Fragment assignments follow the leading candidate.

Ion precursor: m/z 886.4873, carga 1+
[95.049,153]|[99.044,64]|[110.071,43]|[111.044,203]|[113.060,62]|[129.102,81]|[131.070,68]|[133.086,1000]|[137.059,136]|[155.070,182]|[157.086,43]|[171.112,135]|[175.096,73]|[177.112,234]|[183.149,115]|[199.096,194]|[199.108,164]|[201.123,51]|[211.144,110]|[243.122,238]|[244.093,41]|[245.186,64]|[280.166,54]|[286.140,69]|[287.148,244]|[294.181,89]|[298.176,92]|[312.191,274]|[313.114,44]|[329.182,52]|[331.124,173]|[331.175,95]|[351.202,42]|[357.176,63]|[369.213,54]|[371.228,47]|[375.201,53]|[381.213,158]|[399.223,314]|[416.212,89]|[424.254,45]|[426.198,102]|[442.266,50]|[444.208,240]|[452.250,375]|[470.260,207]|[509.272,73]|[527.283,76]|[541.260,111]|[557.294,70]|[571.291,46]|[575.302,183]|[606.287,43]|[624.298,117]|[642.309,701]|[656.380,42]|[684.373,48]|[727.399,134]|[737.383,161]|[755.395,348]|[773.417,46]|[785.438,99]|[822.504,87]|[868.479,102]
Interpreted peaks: y2 +LL = 245.186, y6 = 575.302, y8 +PI = 785.438, b2 +TP = 199.108, b3 +I = 312.191, b4 +S = 399.223, b5 +A = 470.260, b6 +G = 527.283, b7 +D = 642.309, b8 +L = 755.395, y6-H2O = 557.294, b4-H2O = 381.213, b5-H2O = 452.250, b6-H2O = 509.272, b7-H2O = 624.298, b8-H2O = 737.383, a2 = 171.112, a4 = 371.228, a5 = 442.266, a8 = 727.399, parent-H2O = 868.479, internal-PI-CO = 183.149, internal-IS = 201.123, internal-PI = 211.144, internal-AGD = 244.093, internal-PIS-H2O = 280.166, internal-GDL = 286.140, internal-PIS = 298.176, internal-ISAG = 329.182, internal-SAGD = 331.124, internal-AGDL = 357.176, internal-PISA = 369.213, internal-PISAGD = 541.260
Matches:
#1 TPISAGDLL (confident, 99%)
Mods: none
Calculated mass: 885.4807 Da
Mass error: -0.8 ppm
Matched intensity: 54%
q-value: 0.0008
Taxon: Homo sapiens
Residues whose order the peaks leave open: none

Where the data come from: Organism of origin: Homo sapiens. Recorded for this sample: strain: LP-1; material: cell line MHC class I immunopeptides; extract: sequential acetonitrile elution (mix). Note that the peptides were measured with no protease digestion. For these measurements the instrument was Q Exactive and fragmentation was done by HCD.